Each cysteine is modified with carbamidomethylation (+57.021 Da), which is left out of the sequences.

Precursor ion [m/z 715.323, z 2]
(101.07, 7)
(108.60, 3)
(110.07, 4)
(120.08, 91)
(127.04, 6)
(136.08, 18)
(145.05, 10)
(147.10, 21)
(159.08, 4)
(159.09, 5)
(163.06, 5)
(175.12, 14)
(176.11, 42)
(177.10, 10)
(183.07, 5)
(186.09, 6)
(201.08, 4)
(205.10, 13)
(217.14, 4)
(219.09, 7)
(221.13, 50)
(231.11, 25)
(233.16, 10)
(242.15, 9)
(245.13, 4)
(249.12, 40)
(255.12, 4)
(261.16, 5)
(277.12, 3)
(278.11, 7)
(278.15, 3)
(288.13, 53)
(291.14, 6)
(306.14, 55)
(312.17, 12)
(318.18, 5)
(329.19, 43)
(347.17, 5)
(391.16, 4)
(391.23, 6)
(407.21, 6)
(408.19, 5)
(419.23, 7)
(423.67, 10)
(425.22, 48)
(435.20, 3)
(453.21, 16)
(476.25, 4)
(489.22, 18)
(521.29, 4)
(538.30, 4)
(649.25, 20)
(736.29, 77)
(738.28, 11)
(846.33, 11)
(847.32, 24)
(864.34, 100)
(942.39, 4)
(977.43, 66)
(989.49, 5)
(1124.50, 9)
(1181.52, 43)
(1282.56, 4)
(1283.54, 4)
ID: FTGFIQSCCPGR, probability 99%
PTMs: only the fixed ones; Elemental formula: C61H92N18O18S2; Calculated mass: 1428.6278 Da; Backbone bonds with an ion: 10 of 11; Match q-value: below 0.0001; Source protein: Uncharacterized protein (CHLRE_09g392282v5, A0A2K3DE97); Residues: 514-525; Organism: Chlamydomonas reinhardtii; Precursor neutral mass: 1428.631 Da
Peaks accounted for:
101.07,imm(Q)
120.08,imm(F)
159.08,internal TG
175.12,y1
177.10,internal GF-28
205.10,internal GF
221.13,a2
231.11,b2-18
233.16,internal FI-28
242.15,internal IQ
249.12,b2
261.16,internal FI
278.15,a3
288.13,b3-18
306.14,b3
312.17,y3-17
318.18,internal GFI
329.19,y3
419.23,internal TGFI
423.67,y7-18(2+)
425.22,a4
435.20,b4-18
453.21,b4
476.25,internal FIQS
489.22,y4
649.25,y5
736.29,y6
846.33,y7-18
847.32,y7-17
864.34,y7
977.43,y8
1124.50,y9
1181.52,y10
1282.56,y11

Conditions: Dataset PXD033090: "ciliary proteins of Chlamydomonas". The sample originates from Chlamydomonas reinhardtii. The sample: strain: 21gr (CC-1690, mt+); genotype: wild type; material: cilia. Digestion was done with trypsin. Note that the data were acquired on Q Exactive HF with HCD fragmentation.